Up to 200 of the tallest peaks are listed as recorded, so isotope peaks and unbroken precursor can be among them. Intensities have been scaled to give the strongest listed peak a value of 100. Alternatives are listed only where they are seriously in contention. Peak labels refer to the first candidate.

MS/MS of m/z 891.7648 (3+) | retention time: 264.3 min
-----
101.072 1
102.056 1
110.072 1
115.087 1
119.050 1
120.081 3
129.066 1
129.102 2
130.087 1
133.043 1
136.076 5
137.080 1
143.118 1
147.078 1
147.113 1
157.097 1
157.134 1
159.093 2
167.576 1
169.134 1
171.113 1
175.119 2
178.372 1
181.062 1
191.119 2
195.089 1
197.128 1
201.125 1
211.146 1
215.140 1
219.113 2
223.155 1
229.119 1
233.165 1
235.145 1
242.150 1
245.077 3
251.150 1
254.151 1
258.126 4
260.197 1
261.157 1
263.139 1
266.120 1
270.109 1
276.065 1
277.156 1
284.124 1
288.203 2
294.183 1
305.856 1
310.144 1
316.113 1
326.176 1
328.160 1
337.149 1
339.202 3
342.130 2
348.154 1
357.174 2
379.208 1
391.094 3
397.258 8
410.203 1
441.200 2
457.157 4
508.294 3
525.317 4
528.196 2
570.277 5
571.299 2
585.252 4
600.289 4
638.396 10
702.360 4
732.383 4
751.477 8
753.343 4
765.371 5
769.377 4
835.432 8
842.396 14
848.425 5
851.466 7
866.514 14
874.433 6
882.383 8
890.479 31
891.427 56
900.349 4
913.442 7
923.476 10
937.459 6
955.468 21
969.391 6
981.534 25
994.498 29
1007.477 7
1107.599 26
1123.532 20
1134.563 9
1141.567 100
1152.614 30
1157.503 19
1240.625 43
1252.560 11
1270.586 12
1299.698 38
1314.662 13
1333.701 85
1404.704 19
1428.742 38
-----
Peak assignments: 147.113 (y(1) +K), 260.197 (y(2) +L), 397.258 (y(3) +H), 525.317 (y(4) +Q), 638.396 (y(5) +L), 751.477 (y(6) +I), 866.514 (y(7) +D), 981.534 (y(8) +D), 1141.567 (y(9) +C[Carbamidomethyl]), 571.299 (y(9)++), 1240.625 (y(10) +V), 702.360 (y(11)++ +Y), 245.077 (b(2) +ED), 316.113 (b(3) +A), 528.196 (b(5) +PD), 900.349 (b(8) +EDK), 1157.503 (b(11) +SVA), 1270.586 (b(12) +L), 129.102 (y(1)-H2O), 130.087 (y(1)-NH3), 508.294 (y(4)-NH3), 835.432 (y(14)-NH3++), 969.391 (b(9)-H2O), 1252.560 (b(12)-H2O), 102.056 (a(1)), 284.124 (int DAP), 342.130 (int PDE), 379.208 (int LQH), 391.094 (int C[Carbamidomethyl]DD), 457.157 (int PDED), 585.252 (int PDEDK), 101.072 (immonium Q), 110.072 (immonium H), 133.043 (immonium C(cam)), 136.076 (immonium Y), 137.080 (immonium Y iso1)
Proposed peptide: EDAPDEDKSVALYVC[Carbamidomethyl]DDILQHLK
Confidence: firm
Theoretical neutral mass: 2672.2640 Da | Precursor mass error: +3.2 ppm | Cleavages seen: 16 of 22 | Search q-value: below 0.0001 | Protein: HEAT repeat-containing protein (BN1205_026320, B6KJ39) | Residues: 1014-1036 | Protein's organism: Toxoplasma gondii | Residues whose order the peaks leave open: E1-D2, P4-D5, E6-K8, S9-A11

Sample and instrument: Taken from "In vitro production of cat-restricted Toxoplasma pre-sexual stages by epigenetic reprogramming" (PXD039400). Species in the dataset: Homo sapiens and Toxoplasma gondii RH. Sample details: strain: RH AP2XII-1 mAID / AP2XI-2 mAID; material: infected human foreskin fibroblast cells; genotype: AP2XII-1 and AP2XI-2 conditional double knockdown (auxin-inducible degron); treatment: indole-3-acetic acid (AP2 depletion); time: 48 h; medium: DMEM with 10% fetal bovine serum. Digestion protease: trypsin. For these measurements the instrument was Q Exactive HF.